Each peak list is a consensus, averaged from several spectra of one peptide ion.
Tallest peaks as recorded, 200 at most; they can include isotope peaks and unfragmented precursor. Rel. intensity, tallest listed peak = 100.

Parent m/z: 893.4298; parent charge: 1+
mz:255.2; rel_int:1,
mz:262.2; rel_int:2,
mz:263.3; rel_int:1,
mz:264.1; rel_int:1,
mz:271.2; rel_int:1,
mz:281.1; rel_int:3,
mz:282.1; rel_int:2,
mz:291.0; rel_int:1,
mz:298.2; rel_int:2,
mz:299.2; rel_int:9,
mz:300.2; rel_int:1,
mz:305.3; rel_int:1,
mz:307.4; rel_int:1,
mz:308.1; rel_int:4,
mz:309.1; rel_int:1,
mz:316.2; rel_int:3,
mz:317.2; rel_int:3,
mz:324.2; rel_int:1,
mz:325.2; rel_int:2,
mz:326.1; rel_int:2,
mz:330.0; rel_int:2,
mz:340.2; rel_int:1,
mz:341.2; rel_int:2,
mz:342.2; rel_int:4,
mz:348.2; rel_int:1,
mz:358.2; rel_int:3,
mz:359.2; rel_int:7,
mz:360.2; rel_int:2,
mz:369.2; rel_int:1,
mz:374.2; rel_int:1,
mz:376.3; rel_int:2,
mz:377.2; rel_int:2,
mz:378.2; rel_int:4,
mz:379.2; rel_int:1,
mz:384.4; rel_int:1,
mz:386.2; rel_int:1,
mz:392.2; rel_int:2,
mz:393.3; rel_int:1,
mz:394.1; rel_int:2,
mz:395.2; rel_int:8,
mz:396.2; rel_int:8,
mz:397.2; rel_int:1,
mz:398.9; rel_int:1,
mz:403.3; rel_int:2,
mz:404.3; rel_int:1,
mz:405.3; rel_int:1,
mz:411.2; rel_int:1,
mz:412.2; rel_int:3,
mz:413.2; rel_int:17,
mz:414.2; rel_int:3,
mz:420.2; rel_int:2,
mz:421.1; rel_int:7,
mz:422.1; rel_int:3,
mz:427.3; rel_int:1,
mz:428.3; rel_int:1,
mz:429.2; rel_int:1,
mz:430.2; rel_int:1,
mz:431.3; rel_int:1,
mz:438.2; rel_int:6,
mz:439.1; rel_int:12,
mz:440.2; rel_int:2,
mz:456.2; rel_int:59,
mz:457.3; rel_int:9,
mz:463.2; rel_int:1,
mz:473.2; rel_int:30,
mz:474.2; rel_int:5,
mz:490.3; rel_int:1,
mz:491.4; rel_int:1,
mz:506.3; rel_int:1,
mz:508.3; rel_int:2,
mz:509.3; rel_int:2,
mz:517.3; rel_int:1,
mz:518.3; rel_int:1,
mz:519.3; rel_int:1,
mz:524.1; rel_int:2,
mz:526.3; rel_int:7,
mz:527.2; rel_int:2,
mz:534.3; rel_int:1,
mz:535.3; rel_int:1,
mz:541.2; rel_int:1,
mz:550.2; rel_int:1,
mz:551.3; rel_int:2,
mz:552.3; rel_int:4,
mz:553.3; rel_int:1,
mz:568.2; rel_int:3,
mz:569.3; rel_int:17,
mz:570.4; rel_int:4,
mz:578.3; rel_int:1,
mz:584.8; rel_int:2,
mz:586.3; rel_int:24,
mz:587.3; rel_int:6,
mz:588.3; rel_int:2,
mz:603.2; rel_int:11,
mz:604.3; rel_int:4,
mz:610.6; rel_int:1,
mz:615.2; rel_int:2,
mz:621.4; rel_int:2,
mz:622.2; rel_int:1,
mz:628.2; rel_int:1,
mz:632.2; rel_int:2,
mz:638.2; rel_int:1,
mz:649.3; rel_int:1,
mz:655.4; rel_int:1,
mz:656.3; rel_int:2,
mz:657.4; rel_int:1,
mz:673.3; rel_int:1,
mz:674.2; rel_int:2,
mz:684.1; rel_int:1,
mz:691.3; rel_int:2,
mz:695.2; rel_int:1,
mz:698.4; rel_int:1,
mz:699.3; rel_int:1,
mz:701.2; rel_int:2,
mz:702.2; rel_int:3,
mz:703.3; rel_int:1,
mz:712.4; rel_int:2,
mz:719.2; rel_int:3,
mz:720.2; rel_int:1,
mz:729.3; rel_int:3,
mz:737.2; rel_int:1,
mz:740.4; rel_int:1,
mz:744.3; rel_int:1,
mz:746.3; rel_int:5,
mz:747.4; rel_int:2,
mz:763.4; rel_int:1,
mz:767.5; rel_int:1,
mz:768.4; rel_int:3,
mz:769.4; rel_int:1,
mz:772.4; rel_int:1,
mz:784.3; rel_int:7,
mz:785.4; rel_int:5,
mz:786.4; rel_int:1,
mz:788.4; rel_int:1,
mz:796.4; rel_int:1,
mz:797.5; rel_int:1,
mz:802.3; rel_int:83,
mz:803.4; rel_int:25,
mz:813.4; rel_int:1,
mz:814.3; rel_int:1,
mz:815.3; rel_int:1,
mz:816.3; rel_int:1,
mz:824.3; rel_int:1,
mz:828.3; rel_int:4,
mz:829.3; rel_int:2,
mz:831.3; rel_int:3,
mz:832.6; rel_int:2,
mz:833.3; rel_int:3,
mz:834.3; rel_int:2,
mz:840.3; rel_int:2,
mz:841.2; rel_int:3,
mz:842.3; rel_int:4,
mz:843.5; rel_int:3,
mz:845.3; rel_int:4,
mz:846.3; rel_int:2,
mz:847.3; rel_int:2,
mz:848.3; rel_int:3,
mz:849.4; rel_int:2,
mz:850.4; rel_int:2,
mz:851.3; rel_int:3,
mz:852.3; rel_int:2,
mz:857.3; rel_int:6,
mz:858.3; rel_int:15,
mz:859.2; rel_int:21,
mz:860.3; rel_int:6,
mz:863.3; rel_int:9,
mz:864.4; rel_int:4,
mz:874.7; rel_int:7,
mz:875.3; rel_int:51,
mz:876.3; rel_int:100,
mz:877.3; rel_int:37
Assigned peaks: 473.2 -> y4, 586.3 -> y5, 456.2 -> y4-NH3, 569.3 -> y5-NH3, 875.3 -> precursor-H2O, 876.3 -> precursor-NH3, 457.3 -> y4-NH3 isotope, 474.2 -> y4 isotope, 570.4 -> y5-NH3 isotope, 587.3 -> y5 isotope
Interpretation: FC[+57.0215]LPNSR
Est. probability: 99%
Modified residues: carbamidomethylation on C2; Share of listed intensity explained: 35%; Backbone bonds with an ion: 2 of 6; Protein match: ATP-dependent Clp protease proteolytic subunit (clpP, P0A6G7); Protein's organism: Escherichia coli; Stretches of unproven order: F1-C2, P4-R7

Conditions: Sample: Escherichia coli. Ion dissociation was performed by CID. Fragment m/z values are accurate only to about 0.5.